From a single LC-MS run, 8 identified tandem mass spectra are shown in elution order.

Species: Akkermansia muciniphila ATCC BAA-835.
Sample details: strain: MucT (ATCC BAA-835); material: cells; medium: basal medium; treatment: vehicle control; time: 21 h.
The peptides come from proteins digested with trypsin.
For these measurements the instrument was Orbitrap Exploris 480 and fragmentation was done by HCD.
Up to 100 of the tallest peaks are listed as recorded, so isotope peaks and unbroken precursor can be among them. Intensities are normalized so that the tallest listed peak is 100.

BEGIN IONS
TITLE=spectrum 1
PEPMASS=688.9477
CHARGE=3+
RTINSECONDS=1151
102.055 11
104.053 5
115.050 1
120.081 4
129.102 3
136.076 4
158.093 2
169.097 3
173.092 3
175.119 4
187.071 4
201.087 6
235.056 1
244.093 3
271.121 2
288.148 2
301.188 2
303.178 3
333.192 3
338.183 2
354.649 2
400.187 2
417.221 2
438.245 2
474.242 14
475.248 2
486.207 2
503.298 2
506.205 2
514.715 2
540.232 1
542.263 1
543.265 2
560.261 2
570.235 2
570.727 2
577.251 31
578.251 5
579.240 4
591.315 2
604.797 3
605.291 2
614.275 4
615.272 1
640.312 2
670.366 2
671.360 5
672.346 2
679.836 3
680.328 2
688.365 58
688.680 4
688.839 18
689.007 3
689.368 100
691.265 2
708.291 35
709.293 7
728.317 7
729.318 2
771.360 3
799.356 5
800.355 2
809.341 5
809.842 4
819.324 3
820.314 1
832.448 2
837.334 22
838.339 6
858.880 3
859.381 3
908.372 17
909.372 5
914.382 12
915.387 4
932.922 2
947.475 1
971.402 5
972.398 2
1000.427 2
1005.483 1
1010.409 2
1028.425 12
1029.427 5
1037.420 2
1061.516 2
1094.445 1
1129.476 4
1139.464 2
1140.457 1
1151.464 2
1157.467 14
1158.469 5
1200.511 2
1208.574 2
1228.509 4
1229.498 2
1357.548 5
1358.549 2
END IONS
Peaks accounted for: 102.06 [immonium E], 104.05 [immonium M], 115.05 [int GG], 136.08 [immonium Y], 158.09 [y1-NH3], 173.09 [int EA-CO], 175.12 [y1], 187.07 [int AD], 201.09 [int EA], 235.06 [int MC], 244.09 [int ADG], 271.12 [b2-NH3], 288.15 [b2], 303.18 [y3], 354.65 [y7(2+)], 417.22 [y4], 474.24 [y5], 475.25 [y5 iso1], 486.21 [b8(2+)], 506.21 [b9-NH3(2+)], 514.72 [b9(2+)], 570.24 [b10-H2O(2+)], 570.73 [b10-NH3(2+)], 577.25 [y6], 578.25 [y6 iso1], 579.24 [b10(2+)], 614.28 [b4], 691.27 [y7-NH3], 708.29 [y7], 709.29 [y7 iso1], 728.32 [b5], 729.32 [b5 iso1], 771.36 [a6], 799.36 [b6], 800.36 [b6 iso1], 819.32 [y8-H2O], 820.31 [y8-NH3], 837.33 [y8], 838.34 [y8 iso1], 908.37 [y9], 909.37 [y9 iso1], 914.38 [b7], 915.39 [b7 iso1], 971.40 [b8], 972.40 [b8 iso1], 1000.43 [a9], 1010.41 [b9-H2O], 1028.43 [b9], 1029.43 [b9 iso1], 1037.42 [y10], 1094.45 [y11], 1129.48 [a10], 1139.46 [b10-H2O], 1151.46 [y12], 1157.47 [b10], 1158.47 [b10 iso1], 1200.51 [a11], 1228.51 [b11], 1357.55 [b12], 1358.55 [b12 iso1]
Top hit: MRYYNADGGEAEMCGNGAR
Confidence: high
Close rivals: none found
Measured neutral mass: 2063.821 Da

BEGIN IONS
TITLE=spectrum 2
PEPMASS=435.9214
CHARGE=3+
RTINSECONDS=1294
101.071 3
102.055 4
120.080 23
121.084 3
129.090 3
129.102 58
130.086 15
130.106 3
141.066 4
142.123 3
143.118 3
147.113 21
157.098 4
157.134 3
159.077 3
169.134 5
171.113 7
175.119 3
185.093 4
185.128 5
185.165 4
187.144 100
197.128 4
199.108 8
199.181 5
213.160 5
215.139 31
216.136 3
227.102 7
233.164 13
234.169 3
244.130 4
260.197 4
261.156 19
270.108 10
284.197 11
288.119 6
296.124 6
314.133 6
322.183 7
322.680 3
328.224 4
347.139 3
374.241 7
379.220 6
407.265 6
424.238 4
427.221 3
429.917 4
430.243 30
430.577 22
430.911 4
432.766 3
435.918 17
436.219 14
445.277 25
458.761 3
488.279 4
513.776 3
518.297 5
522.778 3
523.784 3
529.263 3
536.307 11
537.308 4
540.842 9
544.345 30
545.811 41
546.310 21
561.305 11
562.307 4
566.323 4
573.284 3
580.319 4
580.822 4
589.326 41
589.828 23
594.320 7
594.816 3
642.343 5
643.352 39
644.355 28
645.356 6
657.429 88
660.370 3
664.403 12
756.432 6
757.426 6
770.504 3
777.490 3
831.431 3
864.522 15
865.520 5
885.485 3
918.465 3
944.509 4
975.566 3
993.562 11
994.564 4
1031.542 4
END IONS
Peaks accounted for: 102.06 [immonium E], 120.08 [immonium F], 121.08 [immonium F iso1], 129.10 [y1-H2O], 130.09 [y1-NH3], 130.11 [y1-H2O iso1], 147.11 [y1], 157.10 [b3(2+)], 199.11 [b2-NH3], 216.14 [b2], 260.20 [y2], 296.12 [int SPE-H2O], 314.13 [int SPE], 407.27 [y3], 427.22 [int PESL], 429.92 [p-H2O(3+)], 430.24 [p-NH3(3+)], 430.58 [p-NH3(3+) iso1], 430.91 [p-NH3(3+) iso2], 432.77 [y7(2+)], 435.92 [p(3+)], 488.28 [y8-H2O(2+)], 518.30 [y4-H2O], 523.78 [b9(2+)], 529.26 [b5], 536.31 [y4], 537.31 [y4 iso1], 545.81 [y9(2+)], 546.31 [y9(2+) iso1], 580.32 [b10(2+)], 580.82 [y10-NH3(2+)], 589.33 [y10(2+)], 589.83 [y10(2+) iso1], 642.34 [b6], 664.40 [y5], 777.49 [y6], 864.52 [y7], 865.52 [y7 iso1], 975.57 [y8-H2O], 993.56 [y8], 994.56 [y8 iso1]
Top hit: KSPESLKEFLK
Confidence: fairly high
Close rivals: none found
Measured neutral mass: 1304.742 Da
Probable second peptide in the scan: TIIVAINK (2+), giving 215.14 [b2], 261.16 [y2], 328.22 [b3], 374.24 [y3], 445.28 [y4], 544.35 [y5], 657.43 [y6]

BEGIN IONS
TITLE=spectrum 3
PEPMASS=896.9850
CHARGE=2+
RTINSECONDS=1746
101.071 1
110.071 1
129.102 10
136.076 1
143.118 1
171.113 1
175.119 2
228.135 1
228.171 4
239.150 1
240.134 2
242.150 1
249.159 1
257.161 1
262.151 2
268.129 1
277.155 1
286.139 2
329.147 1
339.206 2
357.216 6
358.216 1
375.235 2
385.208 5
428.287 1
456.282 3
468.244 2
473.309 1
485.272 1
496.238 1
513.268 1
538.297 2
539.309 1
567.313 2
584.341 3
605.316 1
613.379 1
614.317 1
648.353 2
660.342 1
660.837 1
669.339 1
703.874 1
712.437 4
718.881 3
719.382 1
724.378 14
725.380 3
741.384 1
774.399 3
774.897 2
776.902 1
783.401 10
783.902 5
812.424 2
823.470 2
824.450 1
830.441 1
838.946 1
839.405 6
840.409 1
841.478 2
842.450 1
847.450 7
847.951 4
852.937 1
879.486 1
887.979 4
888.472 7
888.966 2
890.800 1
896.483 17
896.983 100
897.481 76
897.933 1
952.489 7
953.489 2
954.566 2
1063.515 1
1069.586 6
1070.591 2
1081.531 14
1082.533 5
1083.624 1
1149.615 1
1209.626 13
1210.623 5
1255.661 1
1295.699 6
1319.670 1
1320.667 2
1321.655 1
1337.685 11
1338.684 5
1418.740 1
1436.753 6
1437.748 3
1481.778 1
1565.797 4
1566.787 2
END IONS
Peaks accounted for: 101.07 [immonium Q], 136.08 [immonium Y], 175.12 [y1], 228.14 [int VQ], 228.17 [b2], 249.16 [int YL-CO], 257.16 [int QK], 262.15 [y2], 277.16 [int YL], 339.21 [b3-H2O], 357.22 [b3], 358.22 [b3 iso1], 375.24 [y3], 428.29 [a4], 456.28 [b4], 485.27 [int KEVQ], 538.30 [y4], 567.31 [b5-NH3], 584.34 [b5], 605.32 [y9(2+)], 660.34 [y10-H2O(2+)], 660.84 [y10-NH3(2+)], 712.44 [b6], 718.88 [y11(2+)], 719.38 [y11(2+) iso1], 724.38 [y5], 725.38 [y5 iso1], 774.40 [y12-H2O(2+)], 774.90 [y12-H2O(2+) iso1], 783.40 [y12(2+)], 783.90 [y12(2+) iso1], 823.47 [b7-H2O], 824.45 [b7-NH3], 839.41 [y6], 840.41 [y6 iso1], 841.48 [b7], 847.45 [y13(2+)], 847.95 [y13(2+) iso1], 887.98 [p-H2O(2+)], 888.47 [p-NH3(2+)], 888.97 [p-NH3(2+) iso1], 896.98 [p(2+)], 897.48 [p(2+) iso1], 952.49 [y7], 953.49 [y7 iso1], 954.57 [b8], 1063.52 [y8-H2O], 1069.59 [b9], 1070.59 [b9 iso1], 1081.53 [y8], 1082.53 [y8 iso1], 1209.63 [y9], 1210.62 [y9 iso1], 1255.66 [b10], 1319.67 [y10-H2O], 1320.67 [y10-NH3], 1337.69 [y10], 1338.68 [y10 iso1], 1418.74 [b11], 1436.75 [y11], 1437.75 [y11 iso1], 1565.80 [y12], 1566.79 [y12 iso1]
Top hit: VKEVQKEIDWYLSR
Confidence: high
Close rivals: none found
Measured neutral mass: 1791.955 Da

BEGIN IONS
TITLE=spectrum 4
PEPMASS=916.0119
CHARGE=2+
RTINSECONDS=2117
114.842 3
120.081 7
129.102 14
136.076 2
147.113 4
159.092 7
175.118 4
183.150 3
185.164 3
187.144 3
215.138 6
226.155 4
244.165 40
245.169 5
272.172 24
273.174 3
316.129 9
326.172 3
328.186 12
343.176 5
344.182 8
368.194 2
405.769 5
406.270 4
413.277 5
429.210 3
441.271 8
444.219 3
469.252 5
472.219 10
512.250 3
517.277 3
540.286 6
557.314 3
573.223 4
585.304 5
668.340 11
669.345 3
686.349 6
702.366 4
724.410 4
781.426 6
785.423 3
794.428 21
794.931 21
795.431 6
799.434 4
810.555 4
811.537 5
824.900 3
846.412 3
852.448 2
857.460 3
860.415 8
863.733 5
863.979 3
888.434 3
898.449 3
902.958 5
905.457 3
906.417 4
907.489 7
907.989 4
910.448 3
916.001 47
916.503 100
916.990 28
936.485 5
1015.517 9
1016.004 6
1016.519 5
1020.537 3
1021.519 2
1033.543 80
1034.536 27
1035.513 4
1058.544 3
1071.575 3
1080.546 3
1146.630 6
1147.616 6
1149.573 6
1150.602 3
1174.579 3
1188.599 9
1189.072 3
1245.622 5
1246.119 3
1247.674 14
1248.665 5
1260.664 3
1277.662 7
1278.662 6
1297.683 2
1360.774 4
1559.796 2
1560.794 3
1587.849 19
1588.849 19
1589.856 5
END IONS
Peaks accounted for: 129.10 [y1-H2O], 136.08 [immonium Y], 147.11 [y1], 159.09 [immonium W], 185.16 [a2], 226.16 [y2-H2O], 244.17 [y2], 245.17 [y2 iso1], 328.19 [b3], 413.28 [a4], 441.27 [b4], 785.42 [b13-H2O(2+)], 794.43 [b13(2+)], 794.93 [b13(2+) iso1], 795.43 [b13(2+) iso2], 857.46 [y7], 907.49 [p-NH3(2+)], 907.99 [p-NH3(2+) iso1], 1149.57 [y9], 1277.66 [y10], 1278.66 [y10 iso1], 1587.85 [b13], 1588.85 [b13 iso1], 1589.86 [b13 iso2]
Top hit: LVDLIKEYGRWVDPK
Confidence: high
Close rivals: none found
Measured neutral mass: 1830.009 Da
Probable second peptide in the scan: GVWEITLPPDALAHGQK (2+), giving 343.18 [b3], 469.25 [y4], 472.22 [b4], 540.29 [y5], 585.30 [b5], 686.35 [b6], 724.41 [y7], 799.43 [b7], 936.49 [y9], 1033.54 [y10], 1146.63 [y11], 1247.67 [y12]

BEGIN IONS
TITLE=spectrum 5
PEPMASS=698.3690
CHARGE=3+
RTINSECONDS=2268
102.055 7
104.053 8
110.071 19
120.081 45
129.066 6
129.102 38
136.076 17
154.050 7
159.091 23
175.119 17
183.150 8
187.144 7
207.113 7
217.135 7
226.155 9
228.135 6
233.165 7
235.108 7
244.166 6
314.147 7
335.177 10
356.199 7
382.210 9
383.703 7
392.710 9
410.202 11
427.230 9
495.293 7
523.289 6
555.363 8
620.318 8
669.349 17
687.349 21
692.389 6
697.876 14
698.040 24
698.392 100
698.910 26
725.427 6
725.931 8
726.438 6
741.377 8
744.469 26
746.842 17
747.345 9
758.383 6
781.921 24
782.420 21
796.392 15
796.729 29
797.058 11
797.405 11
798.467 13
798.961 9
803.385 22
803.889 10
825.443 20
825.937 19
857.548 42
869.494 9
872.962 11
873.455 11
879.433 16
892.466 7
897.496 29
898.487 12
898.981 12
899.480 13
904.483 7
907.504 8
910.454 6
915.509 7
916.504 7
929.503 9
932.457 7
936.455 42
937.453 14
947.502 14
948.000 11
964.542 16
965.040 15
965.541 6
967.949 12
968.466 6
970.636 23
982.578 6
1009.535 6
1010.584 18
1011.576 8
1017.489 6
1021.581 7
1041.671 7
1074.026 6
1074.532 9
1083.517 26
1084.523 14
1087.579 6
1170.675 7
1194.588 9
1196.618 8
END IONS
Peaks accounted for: 102.06 [immonium E], 120.08 [immonium F], 136.08 [immonium Y], 175.12 [y1], 335.18 [b7-H2O(2+)], 356.20 [b4], 383.70 [b8-H2O(2+)], 392.71 [b8(2+)], 669.35 [b7-H2O], 687.35 [b7], 879.43 [y8], 897.50 [b9], 936.46 [y9], 937.45 [y9 iso1], 982.58 [a10], 1010.58 [b10], 1083.52 [y10], 1084.52 [y10 iso1], 1196.62 [y11]
Top hit: RAGAPFSPLLFGGGQEYGLR
Confidence: fairly high
Close rivals: none found
Measured neutral mass: 2092.085 Da
Probable second peptide in the scan: LGANAILGVSLAVAK (2+), giving 427.23 [b5], 857.55 [y9], 970.64 [y10], 1041.67 [y11]

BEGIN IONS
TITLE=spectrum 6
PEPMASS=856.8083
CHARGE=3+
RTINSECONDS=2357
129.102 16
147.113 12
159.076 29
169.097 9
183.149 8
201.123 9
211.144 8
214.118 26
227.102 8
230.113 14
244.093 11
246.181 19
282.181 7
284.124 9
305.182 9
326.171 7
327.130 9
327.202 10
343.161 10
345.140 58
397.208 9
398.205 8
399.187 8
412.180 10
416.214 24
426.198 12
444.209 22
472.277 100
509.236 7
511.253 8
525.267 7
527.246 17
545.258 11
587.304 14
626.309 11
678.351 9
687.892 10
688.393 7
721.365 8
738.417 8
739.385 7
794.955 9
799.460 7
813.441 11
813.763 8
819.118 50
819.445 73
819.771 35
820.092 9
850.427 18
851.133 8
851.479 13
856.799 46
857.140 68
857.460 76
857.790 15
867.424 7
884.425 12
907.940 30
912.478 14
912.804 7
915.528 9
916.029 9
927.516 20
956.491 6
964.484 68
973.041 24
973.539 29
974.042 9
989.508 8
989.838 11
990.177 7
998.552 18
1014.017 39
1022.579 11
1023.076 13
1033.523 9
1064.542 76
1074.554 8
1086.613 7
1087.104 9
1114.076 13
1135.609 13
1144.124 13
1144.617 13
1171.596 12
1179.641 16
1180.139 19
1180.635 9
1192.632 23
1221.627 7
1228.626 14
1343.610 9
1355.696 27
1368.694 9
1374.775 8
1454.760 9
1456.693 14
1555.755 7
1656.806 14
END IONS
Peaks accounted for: 129.10 [y1-H2O], 147.11 [y1], 183.15 [a2], 201.12 [y2-NH3], 211.14 [b2], 282.18 [b3], 305.18 [y3], 397.21 [b4], 525.27 [b5], 687.89 [y12(2+)], 688.39 [y12(2+) iso1], 738.42 [y13(2+)], 794.96 [y14(2+)], 819.12 [y22(3+)], 819.45 [y22(3+) iso1], 851.13 [p-NH3(3+)], 867.42 [b8], 915.53 [y16(2+)], 916.03 [y16(2+) iso1], 973.04 [y17(2+)], 973.54 [y17(2+) iso1], 974.04 [y17(2+) iso2], 1022.58 [y18(2+)], 1023.08 [y18(2+) iso1], 1086.61 [y19(2+)], 1135.61 [y20-NH3(2+)], 1144.12 [y20(2+)], 1144.62 [y20(2+) iso1], 1179.64 [y21(2+)], 1180.14 [y21(2+) iso1], 1180.64 [y21(2+) iso2], 1374.78 [y12]
Top hit: IPADQVDQLLTPIFDREAIKSAK
Confidence: high
Close rivals: none found
Measured neutral mass: 2567.403 Da
Probable second peptide in the scan: TGADVTVLDNMVYGHAGALVDPEVK (3+), giving 159.08 [b2], 230.11 [b3], 246.18 [y2], 345.14 [b4], 444.21 [b5], 472.28 [y4], 545.26 [b6], 587.30 [y5], 799.46 [y7], 927.52 [y9], 998.55 [y10], 1192.63 [y12], 1355.70 [y13], 1454.76 [y14]

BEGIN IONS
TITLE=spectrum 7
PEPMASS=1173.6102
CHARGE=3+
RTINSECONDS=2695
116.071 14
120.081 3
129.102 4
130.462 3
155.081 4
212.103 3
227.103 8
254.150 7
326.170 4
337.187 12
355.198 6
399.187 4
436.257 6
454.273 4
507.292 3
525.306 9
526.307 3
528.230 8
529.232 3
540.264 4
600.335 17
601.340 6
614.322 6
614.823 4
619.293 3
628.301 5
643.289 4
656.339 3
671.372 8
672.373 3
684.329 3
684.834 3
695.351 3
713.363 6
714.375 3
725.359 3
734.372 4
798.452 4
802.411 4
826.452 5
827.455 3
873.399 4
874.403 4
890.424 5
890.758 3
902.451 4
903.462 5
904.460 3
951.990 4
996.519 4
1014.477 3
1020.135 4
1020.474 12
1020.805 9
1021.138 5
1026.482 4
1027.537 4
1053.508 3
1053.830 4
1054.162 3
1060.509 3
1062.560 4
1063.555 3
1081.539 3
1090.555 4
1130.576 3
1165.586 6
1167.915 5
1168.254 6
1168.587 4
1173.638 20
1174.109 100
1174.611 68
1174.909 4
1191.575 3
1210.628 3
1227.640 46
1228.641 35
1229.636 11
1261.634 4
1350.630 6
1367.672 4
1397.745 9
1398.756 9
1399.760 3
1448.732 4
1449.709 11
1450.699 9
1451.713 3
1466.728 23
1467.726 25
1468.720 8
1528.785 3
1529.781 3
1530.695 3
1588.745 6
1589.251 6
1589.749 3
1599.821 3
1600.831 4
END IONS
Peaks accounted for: 120.08 [immonium F], 129.10 [y1-H2O], 254.15 [int VPG], 355.20 [int PGVT], 525.31 [int PGVTVA], 526.31 [int PGVTVA iso1], 600.34 [y5], 601.34 [y5 iso1], 614.32 [y11(2+)], 614.82 [y11(2+) iso1], 671.37 [y6], 672.37 [y6 iso1], 684.33 [b12(2+)], 684.83 [b12(2+) iso1], 725.36 [b13-NH3(2+)], 802.41 [y7], 902.45 [b17-NH3(2+)], 903.46 [y8], 904.46 [y8 iso1], 951.99 [b18-NH3(2+)], 1081.54 [b21-NH3(2+)], 1130.58 [y10], 1167.92 [p-NH3(3+)], 1168.25 [p-NH3(3+) iso1], 1168.59 [p-NH3(3+) iso2], 1227.64 [y11], 1228.64 [y11 iso1], 1229.64 [y11 iso2], 1350.63 [b12-NH3], 1367.67 [b12], 1397.75 [y13], 1398.76 [y13 iso1], 1399.76 [y13 iso2], 1448.73 [b13-H2O], 1449.71 [b13-NH3], 1466.73 [b13], 1467.73 [b13 iso1], 1468.72 [b13 iso2], 1528.79 [y14], 1529.78 [y14 iso1], 1599.82 [y15], 1600.83 [y15 iso1]
Top hit: QEFPLTHEGNTLVPGVTVAMGIPNLTMAPNEIK
Confidence: fairly high
Close rivals: none found
Measured neutral mass: 3517.809 Da

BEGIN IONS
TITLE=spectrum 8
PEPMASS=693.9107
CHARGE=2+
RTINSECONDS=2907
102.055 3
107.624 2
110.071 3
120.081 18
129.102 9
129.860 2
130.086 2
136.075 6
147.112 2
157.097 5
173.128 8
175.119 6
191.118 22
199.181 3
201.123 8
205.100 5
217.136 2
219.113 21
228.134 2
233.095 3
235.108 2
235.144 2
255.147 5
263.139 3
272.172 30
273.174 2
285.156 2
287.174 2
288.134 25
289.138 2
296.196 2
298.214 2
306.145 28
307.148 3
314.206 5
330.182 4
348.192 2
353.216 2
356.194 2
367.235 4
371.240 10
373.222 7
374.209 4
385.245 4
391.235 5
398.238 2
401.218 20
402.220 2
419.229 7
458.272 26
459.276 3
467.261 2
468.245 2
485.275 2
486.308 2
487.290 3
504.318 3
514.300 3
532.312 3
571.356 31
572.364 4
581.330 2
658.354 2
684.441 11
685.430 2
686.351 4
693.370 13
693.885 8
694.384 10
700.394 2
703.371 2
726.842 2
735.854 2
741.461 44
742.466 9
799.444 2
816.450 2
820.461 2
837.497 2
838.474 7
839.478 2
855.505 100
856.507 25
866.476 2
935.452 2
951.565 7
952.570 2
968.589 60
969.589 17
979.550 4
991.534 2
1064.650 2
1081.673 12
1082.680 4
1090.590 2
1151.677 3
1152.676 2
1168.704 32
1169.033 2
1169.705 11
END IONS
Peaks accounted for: 120.08 [immonium F], 173.13 [int SL-CO], 175.12 [y1], 191.12 [a2], 201.12 [int SL], 219.11 [b2], 228.13 [int LN], 235.11 [int FS], 255.15 [y2-NH3], 272.17 [y2], 273.17 [y2 iso1], 285.16 [int LNG], 288.13 [b3-H2O], 289.14 [b3-H2O iso1], 296.20 [int SLL-H2O], 306.15 [b3], 307.15 [b3 iso1], 314.21 [int SLL], 330.18 [int FSL-H2O], 348.19 [int FSL], 371.24 [y3], 391.24 [a4], 398.24 [int LLNG], 401.22 [b4-H2O], 402.22 [b4-H2O iso1], 419.23 [b4], 458.27 [y4], 459.28 [y4 iso1], 504.32 [a5], 514.30 [b5-H2O], 532.31 [b5], 571.36 [y5], 572.36 [y5 iso1], 684.44 [y6], 686.35 [b7-NH3], 703.37 [b7], 741.46 [y7], 742.47 [y7 iso1], 837.50 [y8-H2O], 838.47 [y8-NH3], 839.48 [y8-NH3 iso1], 855.51 [y8], 856.51 [y8 iso1], 951.57 [y9-NH3], 952.57 [y9-NH3 iso1], 968.59 [y9], 969.59 [y9 iso1], 1064.65 [y10-NH3], 1081.67 [y10], 1082.68 [y10 iso1], 1151.68 [y11-NH3], 1152.68 [y11-NH3 iso1], 1168.70 [y11], 1169.71 [y11 iso1]
Top hit: AFSLLNGLLSVPR
Confidence: high
Close rivals: none found
Measured neutral mass: 1385.807 Da